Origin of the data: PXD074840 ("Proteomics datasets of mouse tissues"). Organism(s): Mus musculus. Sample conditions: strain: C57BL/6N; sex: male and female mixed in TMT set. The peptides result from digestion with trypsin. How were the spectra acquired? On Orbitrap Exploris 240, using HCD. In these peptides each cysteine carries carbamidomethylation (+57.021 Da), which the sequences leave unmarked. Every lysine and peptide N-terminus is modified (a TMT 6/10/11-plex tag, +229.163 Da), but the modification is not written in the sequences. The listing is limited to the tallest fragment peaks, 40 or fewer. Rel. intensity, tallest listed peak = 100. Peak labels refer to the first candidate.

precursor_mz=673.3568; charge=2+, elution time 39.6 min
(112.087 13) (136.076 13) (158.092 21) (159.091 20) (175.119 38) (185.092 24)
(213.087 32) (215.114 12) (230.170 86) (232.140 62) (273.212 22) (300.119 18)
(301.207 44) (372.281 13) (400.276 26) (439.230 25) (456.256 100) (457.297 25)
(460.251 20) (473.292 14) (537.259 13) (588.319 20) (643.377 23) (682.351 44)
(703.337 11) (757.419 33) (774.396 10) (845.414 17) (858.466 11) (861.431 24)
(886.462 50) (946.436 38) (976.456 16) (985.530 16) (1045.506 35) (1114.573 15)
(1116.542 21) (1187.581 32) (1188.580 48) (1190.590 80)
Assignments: 175.12 [y1], 232.14 [y2], 460.25 [y4], 703.34 [y6], 946.44 [y8], 1045.51 [y9], 301.21 [b1], 400.28 [b2], 457.30 [b3], 643.38 [b4], 757.42 [b5], 886.46 [b6], 985.53 [b7], 1114.57 [b8], 158.09 [y1-NH3], 215.11 [y2-NH3], 273.21 [a1], 372.28 [a2], 858.47 [a6], 112.09 [imm R-NH3], 159.09 [imm W], 230.17 [intact tag]
ID: AVGWNEVEGR [high, 99%]
PTMs: only the fixed ones; Calculated monoisotopic mass: 1344.6989 Da; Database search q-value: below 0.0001; Protein match: Pterin-4-alpha-carbinolamine dehydratase (Pcbd1, P61458); Organism: Mus musculus; Precursor neutral mass: 1344.699 Da